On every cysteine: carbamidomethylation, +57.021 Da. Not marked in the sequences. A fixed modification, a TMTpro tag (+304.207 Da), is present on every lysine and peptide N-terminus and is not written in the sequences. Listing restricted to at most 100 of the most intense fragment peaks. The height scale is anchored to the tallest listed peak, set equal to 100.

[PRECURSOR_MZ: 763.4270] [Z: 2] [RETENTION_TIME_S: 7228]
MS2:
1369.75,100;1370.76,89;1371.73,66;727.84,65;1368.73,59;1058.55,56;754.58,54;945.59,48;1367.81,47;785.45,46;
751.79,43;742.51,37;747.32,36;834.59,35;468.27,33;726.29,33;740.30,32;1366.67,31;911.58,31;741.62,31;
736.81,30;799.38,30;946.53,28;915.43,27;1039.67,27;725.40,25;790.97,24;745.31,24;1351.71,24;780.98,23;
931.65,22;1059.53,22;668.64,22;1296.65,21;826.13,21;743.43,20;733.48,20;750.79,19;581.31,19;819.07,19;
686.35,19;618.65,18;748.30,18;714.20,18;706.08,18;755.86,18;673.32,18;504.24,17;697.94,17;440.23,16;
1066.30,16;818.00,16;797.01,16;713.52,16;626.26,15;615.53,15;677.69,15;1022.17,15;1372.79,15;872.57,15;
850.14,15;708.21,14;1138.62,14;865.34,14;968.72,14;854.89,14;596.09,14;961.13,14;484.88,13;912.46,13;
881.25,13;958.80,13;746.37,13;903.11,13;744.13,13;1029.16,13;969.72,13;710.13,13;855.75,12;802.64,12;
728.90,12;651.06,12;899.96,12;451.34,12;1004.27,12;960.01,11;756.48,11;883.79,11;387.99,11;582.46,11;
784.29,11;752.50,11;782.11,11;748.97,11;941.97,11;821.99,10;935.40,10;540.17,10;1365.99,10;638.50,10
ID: YLCGLGAVGGVR
Confidence: 0.99
Chemical formula: C61[13C]7H113N17[15N]2O18S
Calculated monoisotopic mass: 1524.8407 Da
Precursor error: -0.8 ppm
Matched intensity: 22%
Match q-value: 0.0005
Species: Homo sapiens
Precursor neutral mass: 1524.839 Da
Order not fixed by the main ion series: G4-L5, G9-V11
Peak identities: 440.23 a1; 468.27 b1; 581.31 b2; 615.53 y7; 713.52 a3; 741.62 b3; 754.58 prec-H2O 2+; 785.45 y9; 911.58 b5; 912.46 b5 isotope; 945.59 y10; 946.53 y10 isotope; 968.72 b6; 1039.67 b7; 1058.55 y11; 1059.53 y11 isotope; 1138.62 b8; 1351.71 b11

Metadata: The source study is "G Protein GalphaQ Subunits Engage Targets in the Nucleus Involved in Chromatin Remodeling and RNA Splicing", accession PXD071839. Organism of origin: Homo sapiens. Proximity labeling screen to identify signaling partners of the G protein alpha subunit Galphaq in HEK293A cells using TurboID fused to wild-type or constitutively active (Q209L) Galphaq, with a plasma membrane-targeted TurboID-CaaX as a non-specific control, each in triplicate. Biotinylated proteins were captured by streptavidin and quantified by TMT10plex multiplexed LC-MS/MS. Proteolysis was carried out with trypsin. MS instrument: Orbitrap Fusion | fragmentation: CID. Expect fragment mass errors of up to 0.5 m/z.